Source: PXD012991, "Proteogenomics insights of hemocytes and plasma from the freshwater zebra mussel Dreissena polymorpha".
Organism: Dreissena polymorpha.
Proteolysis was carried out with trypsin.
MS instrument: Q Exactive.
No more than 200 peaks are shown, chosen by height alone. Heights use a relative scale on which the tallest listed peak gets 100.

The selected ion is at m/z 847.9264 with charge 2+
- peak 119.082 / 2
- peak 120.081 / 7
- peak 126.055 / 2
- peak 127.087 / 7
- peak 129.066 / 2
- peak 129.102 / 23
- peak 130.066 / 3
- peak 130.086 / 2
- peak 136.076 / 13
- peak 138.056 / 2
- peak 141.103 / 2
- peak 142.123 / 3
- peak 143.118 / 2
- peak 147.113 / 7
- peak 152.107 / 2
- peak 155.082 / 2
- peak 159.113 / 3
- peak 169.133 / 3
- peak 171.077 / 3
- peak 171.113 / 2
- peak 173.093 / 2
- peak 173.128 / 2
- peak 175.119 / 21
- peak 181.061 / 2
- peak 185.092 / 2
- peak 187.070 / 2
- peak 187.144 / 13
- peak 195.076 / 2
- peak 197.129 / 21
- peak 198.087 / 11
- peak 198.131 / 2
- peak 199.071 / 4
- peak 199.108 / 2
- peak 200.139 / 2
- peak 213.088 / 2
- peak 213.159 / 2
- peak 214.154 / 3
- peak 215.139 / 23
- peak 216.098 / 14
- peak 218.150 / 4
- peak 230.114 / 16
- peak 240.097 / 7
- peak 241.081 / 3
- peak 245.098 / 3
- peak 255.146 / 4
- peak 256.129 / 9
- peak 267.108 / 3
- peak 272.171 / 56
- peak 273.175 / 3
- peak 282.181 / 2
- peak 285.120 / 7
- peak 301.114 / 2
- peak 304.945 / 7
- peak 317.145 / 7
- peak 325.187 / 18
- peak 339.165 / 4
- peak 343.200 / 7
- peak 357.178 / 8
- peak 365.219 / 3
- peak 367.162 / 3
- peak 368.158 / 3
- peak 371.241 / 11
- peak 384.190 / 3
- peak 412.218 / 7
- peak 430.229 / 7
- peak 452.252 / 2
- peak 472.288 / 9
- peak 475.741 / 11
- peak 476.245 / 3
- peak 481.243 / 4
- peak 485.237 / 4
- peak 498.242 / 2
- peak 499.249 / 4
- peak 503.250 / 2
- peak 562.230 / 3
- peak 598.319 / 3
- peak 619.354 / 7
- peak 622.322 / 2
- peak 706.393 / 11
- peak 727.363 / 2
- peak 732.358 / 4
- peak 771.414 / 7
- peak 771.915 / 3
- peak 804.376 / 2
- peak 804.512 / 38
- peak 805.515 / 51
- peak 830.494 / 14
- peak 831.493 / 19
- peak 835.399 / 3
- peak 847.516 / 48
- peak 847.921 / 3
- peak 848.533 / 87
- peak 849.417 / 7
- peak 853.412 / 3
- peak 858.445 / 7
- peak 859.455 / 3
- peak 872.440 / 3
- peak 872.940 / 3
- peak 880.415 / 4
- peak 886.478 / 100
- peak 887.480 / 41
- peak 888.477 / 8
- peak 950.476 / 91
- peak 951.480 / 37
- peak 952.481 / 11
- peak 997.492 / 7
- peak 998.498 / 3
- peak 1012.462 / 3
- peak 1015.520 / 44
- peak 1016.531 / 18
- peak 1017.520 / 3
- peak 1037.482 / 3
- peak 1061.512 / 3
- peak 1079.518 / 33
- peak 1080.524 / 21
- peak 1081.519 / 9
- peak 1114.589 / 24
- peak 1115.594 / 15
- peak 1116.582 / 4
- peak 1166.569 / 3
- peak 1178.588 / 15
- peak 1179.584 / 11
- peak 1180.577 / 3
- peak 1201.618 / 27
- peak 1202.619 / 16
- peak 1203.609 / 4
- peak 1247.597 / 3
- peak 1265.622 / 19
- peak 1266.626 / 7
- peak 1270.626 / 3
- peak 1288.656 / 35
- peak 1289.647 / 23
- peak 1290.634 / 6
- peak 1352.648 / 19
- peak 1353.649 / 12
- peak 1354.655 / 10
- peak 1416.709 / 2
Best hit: LTQSSVEPM[Oxidation]SFTVPR - 0.99
Mods: oxidation on M9 | Theoretical neutral mass: 1693.8345 Da | Explained intensity: 62% | Bond coverage: 13 of 14 | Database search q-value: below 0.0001 | Taxon: Dreissena polymorpha | Precursor neutral mass: 1693.838 Da | Order not shown by the fragments: L1-T2
Ion assignments: 120.081 = imm(F), 175.119 = y1, 187.144 = a2, 197.129 = b2-H2O, 198.087 = int QS-H2O, 198.131 = b2-H2O 13C, 215.139 = b2, 216.098 = int QS, 230.114 = int TQ, 255.146 = y2-NH3, 272.171 = y2, 273.175 = y2 13C, 317.145 = int TQS, 325.187 = b3-H2O, 343.200 = b3, 371.241 = y3, 412.218 = b4-H2O, 430.229 = b4, 472.288 = y4, 475.741 = y8++, 476.245 = y8++ 13C, 499.249 = b5-H2O, 598.319 = b6-H2O, 619.354 = y5, 706.393 = y6, 727.363 = b7-H2O, 847.921 = p++, 853.412 = y7, 886.478 = y8-CH4SO, 887.480 = y8-CH4SO 13C, 888.477 = y8-CH4SO 13C2, 950.476 = y8, 951.480 = y8 13C, 952.481 = y8 13C2, 1015.520 = y9-CH4SO, 1016.531 = y9-CH4SO 13C, 1061.512 = y9-H2O, 1079.518 = y9, 1080.524 = y9 13C, 1081.519 = y9 13C2, 1114.589 = y10-CH4SO, 1115.594 = y10-CH4SO 13C, 1178.588 = y10, 1179.584 = y10 13C, 1180.577 = y10 13C2, 1201.618 = y11-CH4SO, 1202.619 = y11-CH4SO 13C, 1247.597 = y11-H2O, 1265.622 = y11, 1266.626 = y11 13C, 1288.656 = y12-CH4SO, 1352.648 = y12, 1353.649 = y12 13C, 1354.655 = y12 13C2, 1416.709 = y13-CH4SO